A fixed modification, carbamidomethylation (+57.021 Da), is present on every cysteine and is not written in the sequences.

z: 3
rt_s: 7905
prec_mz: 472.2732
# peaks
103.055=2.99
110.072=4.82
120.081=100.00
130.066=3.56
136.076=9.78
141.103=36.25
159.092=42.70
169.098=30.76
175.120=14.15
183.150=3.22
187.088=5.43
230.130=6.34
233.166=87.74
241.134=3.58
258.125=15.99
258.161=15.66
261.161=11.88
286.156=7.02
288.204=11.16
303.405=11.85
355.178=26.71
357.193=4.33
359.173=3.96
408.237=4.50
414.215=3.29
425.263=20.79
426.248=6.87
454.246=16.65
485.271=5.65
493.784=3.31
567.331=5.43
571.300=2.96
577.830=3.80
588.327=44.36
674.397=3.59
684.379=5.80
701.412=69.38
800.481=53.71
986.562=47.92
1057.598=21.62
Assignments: y1 +R = 175.12, y2 +I = 288.20, y3 +H = 425.26, y4 +Y = 588.33, y5 +L = 701.41, y6 +V = 800.48, y7 +W = 986.56, y7++ = 493.78, y8 +A = 1057.60, y9++ +P = 577.83, b2 +FI = 261.16, y3-NH3 = 408.24, y4-NH3 = 571.30, y4-NH3++ = 286.16, y5-NH3 = 684.38, y7-NH3++ = 485.27, a2 = 233.17, internal PA-CO = 141.10, internal PA = 169.10, internal AW-CO = 230.13, internal AW = 258.13, internal PAW = 355.18, internal AWV = 357.19, internal LYH = 414.22, internal PAWV = 454.25, internal PAWVL = 567.33, immonium H = 110.07, immonium F = 120.08, immonium Y = 136.08, immonium W = 159.09
Assignment: FIPAWVLYHIR (99%)
Mods: none
Chemical formula: C72H103N17O13
Calculated mass: 1413.7921 Da
Precursor error: +4.0 ppm
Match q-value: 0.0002
Termini: one end was not made by the enzyme

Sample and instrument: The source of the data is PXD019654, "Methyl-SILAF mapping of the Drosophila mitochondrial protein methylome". The analysed material came from Drosophila melanogaster. The proteins had been digested by trypsin. Peptide fragmentation: HCD.